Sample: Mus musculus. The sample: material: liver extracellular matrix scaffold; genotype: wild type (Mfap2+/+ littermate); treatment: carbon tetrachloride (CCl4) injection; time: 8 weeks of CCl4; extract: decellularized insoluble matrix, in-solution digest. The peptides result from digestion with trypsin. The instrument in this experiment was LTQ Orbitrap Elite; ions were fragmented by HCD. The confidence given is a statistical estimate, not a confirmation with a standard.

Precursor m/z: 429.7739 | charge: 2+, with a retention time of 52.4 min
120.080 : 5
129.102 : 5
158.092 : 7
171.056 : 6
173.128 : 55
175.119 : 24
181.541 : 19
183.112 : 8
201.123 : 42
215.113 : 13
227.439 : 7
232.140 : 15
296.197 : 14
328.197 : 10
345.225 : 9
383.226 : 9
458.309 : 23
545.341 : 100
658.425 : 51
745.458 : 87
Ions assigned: {"y1-NH3": 158.09, "a2": 173.13, "y1": 175.12, "b2-H2O": 183.11, "b2": 201.12, "y2-NH3": 215.11, "y2": 232.14, "b3-H2O": 296.20, "y3-NH3": 328.20, "y3": 345.23, "b4-H2O": 383.23, "y4": 458.31, "y5": 545.34, "y6": 658.43, "y7": 745.46}
Best hit: ISISLLGR
Conf.: 0.99
Other contenders: nothing close
Chemical formula: C38H71N11O11
Monoisotopic mass: 857.5335 Da
Share of listed intensity explained: 92%
Bond coverage: 7 of 7
Observed mass: 857.533 Da
Order taken from the database: none